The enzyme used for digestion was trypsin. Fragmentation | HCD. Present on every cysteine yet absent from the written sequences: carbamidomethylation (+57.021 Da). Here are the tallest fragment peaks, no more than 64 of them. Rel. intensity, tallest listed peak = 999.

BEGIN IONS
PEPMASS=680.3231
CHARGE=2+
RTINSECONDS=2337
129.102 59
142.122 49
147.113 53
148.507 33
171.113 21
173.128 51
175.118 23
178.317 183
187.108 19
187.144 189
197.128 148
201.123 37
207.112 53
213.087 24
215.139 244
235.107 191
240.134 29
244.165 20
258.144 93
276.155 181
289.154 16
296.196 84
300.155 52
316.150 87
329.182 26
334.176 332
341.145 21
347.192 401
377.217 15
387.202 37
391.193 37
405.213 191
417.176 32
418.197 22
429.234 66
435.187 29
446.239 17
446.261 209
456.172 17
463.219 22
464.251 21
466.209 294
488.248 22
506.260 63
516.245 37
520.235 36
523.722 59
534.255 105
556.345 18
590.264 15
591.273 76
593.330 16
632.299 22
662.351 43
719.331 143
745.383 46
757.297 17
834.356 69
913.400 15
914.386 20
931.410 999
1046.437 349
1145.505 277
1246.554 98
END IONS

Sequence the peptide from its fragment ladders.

The precursor has m/z 680.3231 and charge 2+, which gives a neutral mass of 1358.632 Da.

The y ions, taken from the C-terminus, build up from water plus a proton (19.018):
y1 175.118: +156.100 = R
y3 391.193: +216.075 = maybe D + T, or E + S; order not shown
y4 520.235: +129.042 = E
y5 591.273: +71.038 = A
y6 719.331: +128.058 = Q
y7 834.356: +115.025 = D
y8 931.410: +97.054 = P
y9 1046.437: +115.027 = D
y10 1145.505: +99.068 = V
y11 1246.554: +101.049 = T
How far from the last y ion to MH+? 113.08 = L/I

Start at 1.007 (a proton) and follow the b series from the N-terminus:
b2 215.139: +214.132 = maybe L/I + T; order not shown
b4 429.234: +214.095 = maybe D + V; order not shown

The steps fix LTVDPDQAE<216.075>R, where a mass stands for residues that they leave open. I and L are not distinguished.

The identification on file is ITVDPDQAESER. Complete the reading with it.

216.075 = SE (calculated 216.075)
The peptide's calculated mass is 1358.631 Da.

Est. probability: 0.99
Peak annotations: 175.12 (y1); 391.19 (y3); 520.24 (y4); 591.27 (y5); 719.33 (y6); 834.36 (y7); 931.41 (y8); 466.21 (y8++); 1046.44 (y9); 523.72 (y9++); 1145.51 (y10); 1246.55 (y11); 215.14 (b2); 429.23 (b4); 913.40 (y8-H2O); 914.39 (y8-NH3); 197.13 (b2-H2O); 296.20 (b3-H2O); 187.14 (a2); 173.13 (int(TV-CO)); 201.12 (int(TV)); 213.09 (int(DP)); 316.15 (int(TVD)); 341.15 (int(PDQ)); 456.17 (int(DPDQ))